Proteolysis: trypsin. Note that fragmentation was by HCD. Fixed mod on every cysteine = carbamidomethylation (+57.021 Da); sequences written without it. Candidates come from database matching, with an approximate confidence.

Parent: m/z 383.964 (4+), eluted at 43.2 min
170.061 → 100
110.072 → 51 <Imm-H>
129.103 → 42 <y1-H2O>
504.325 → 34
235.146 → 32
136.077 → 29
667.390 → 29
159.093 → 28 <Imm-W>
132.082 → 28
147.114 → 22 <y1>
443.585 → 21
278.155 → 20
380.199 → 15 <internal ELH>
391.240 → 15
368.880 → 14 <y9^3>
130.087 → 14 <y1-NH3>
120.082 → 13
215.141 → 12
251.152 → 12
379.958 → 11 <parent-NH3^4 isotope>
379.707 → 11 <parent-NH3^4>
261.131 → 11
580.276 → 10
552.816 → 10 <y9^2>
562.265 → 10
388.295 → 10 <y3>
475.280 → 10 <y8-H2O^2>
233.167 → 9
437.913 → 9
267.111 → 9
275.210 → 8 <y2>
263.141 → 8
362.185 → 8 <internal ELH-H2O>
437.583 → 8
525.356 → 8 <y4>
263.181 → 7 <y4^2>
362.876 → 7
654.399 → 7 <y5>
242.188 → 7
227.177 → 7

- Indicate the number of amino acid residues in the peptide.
  12 amino acid residues.

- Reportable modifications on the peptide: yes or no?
  No, nothing to report.

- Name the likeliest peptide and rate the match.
  WELHEALEHLKK
Match confidence: very strong
Close rivals: nothing close

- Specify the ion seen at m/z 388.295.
  For m/z 388.295, the assignment is y3: the last 3 residues (LKK), charge 1+.